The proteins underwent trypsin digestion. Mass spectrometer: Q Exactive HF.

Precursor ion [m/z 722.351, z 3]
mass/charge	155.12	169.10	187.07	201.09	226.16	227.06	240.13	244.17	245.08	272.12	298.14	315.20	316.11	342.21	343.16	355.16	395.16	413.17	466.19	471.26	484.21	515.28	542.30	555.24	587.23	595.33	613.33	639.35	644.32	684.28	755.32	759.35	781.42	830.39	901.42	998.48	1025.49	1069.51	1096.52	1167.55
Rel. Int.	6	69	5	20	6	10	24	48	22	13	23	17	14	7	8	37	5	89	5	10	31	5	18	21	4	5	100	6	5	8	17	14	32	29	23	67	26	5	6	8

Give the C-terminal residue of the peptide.
Lysine (K).

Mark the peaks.
| m/z | ion |
|---|---|
| 244.17 | y2 |
| 315.20 | y3 |
| 515.28 | y5 |
| 644.32 | y6 |
| 759.35 | y7 |
| 830.39 | y8 |
| 901.42 | y9 |
| 998.48 | y10 |
| 1069.51 | y11 |
| 342.21 | b4 |
| 471.26 | b5 |
| 542.30 | b6 |
| 613.33 | b7 |
| 781.42 | b9 |
| 1025.49 | b11 |
| 1096.52 | b12 |
| 1167.55 | b13 |
| 226.16 | y2-H2O |
| 595.33 | b7-H2O |
| 169.10 | int(AP) |
| 187.07 | int(DA) |
| 201.09 | int(AE) |
| 227.06 | int(ED-H2O) |
| 240.13 | int(AAP) |
| 245.08 | int(ED) |
| 272.12 | int(AAE) |
| 298.14 | int(PAE) |
| 316.11 | int(AED) |
| 343.16 | int(AAAE) |
| 355.16 | int(DAAP) |
| 413.17 | int(PAED) |
| 484.21 | int(PAEDA) |
| 555.24 | int(PAEDAA) |

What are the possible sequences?
KAAAEAAPAEDAAPAADEAEAPK
Certainty: near certain, 99%

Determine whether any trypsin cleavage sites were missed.
Cleavage did not occur after K1; the total is 1.

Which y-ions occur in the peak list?
y2, y3, y5, y6, y7, y8, y9, y10 and y11.

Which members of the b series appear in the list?
b4, b5, b6, b7, b9, b11, b12 and b13.

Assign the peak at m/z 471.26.
What appears at m/z 471.26 is b5, namely the first 5 residues (KAAAE), charge 1+.